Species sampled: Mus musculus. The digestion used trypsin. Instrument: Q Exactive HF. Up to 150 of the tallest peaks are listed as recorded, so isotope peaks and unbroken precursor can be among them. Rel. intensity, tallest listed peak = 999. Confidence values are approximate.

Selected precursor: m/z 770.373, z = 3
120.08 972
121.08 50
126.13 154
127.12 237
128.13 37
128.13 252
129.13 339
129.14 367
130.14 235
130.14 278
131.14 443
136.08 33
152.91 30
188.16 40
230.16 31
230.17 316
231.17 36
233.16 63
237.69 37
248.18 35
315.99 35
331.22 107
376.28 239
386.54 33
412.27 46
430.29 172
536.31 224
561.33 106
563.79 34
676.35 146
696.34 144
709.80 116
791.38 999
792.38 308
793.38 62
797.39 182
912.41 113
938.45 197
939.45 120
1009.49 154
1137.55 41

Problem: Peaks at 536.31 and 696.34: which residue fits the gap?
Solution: Between the peaks lies a gap of 160.03, matching cysteine (C) with carbamidomethylation, for which the residue mass is 160.03.

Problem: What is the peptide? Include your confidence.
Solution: (tmt)-TVMDDFAQFLDTC(cam)C(cam)K(tmt)
Match probability: 0.99

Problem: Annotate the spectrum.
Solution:
376.28 → y1
536.31 → y2
696.34 → y3
797.39 → y4
912.41 → y5
331.22 → b1
430.29 → b2
561.33 → b3
676.35 → b4
791.38 → b5
938.45 → b6
1009.49 → b7
1137.55 → b8
412.27 → b2-H2O
120.08 → immonium F
230.17 → whole tag
126.13 → reporter
127.12 → reporter
128.13 → reporter
128.13 → reporter
129.13 → reporter
129.14 → reporter
130.14 → reporter
130.14 → reporter
131.14 → reporter
121.08 → immonium F 13C
231.17 → whole tag 13C
792.38 → b5 13C
793.38 → b5 13C2
939.45 → b6 13C

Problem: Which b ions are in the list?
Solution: b1, b2, b3, b4, b5, b6, b7 and b8.

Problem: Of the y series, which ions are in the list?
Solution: y1, y2, y3, y4 and y5.